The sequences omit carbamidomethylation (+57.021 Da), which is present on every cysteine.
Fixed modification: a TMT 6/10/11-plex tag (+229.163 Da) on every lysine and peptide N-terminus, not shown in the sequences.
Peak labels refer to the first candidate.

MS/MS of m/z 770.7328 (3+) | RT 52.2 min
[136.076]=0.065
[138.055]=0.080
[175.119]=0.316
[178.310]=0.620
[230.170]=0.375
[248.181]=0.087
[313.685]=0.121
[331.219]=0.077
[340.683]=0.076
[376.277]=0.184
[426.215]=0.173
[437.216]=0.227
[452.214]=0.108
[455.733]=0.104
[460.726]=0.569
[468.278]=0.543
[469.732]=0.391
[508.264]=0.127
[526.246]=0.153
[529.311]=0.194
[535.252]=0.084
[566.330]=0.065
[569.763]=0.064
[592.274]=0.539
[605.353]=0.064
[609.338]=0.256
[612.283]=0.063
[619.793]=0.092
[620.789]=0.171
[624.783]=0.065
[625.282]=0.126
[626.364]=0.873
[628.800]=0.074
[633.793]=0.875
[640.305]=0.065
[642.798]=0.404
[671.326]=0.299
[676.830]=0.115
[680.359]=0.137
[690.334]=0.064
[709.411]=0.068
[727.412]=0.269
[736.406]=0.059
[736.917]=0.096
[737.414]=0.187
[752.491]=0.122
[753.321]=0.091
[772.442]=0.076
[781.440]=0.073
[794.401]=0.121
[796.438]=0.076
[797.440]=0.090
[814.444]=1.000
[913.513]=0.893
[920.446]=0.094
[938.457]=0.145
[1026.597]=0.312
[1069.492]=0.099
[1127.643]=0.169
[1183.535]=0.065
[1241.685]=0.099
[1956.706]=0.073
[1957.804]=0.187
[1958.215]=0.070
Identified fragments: 175.119 y1, 230.170 whole tag, 313.685 y6²⁺, 331.219 b1, 340.683 b4²⁺, 426.215 b6²⁺, 460.726 b7-H2O²⁺, 468.278 b2, 469.732 b7²⁺, 526.246 b8-H2O²⁺, 529.311 y5, 535.252 b8²⁺, 592.274 b9²⁺, 609.338 y6-NH3, 626.364 y6, 633.793 b10-H2O²⁺, 642.798 b10²⁺, 680.359 b4, 690.334 b11-H2O²⁺, 727.412 y7, 794.401 b5, 796.438 y8-H2O, 814.444 y8, 913.513 y9, 920.446 b7-H2O, 938.457 b7, 1026.597 y10, 1069.492 b8, 1127.643 y11, 1183.535 b9, 1241.685 y12
Assignment: THPDNGSMNTLVSTPPGSLR - confident
PTMs: only the fixed ones | Molecular formula: C94[13C]4H161N28[15N]O33S | Monoisotopic mass: 2309.1637 Da | Cleavages seen: 15 of 19 | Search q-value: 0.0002 | Measured neutral mass: 2309.177 Da | Order taken from the database: P3-D4, P16-L19

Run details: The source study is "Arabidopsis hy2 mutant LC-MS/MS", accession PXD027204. The sample material stems from Arabidopsis thaliana. Sample conditions: strain: Col-4; material: seedlings; genotype: wild type; medium: half-strength Murashige and Skoog, 1% sucrose, agar; fraction: 5. Enzyme: trypsin. Acquisition details: instrument Orbitrap Fusion Lumos, fragmentation HCD.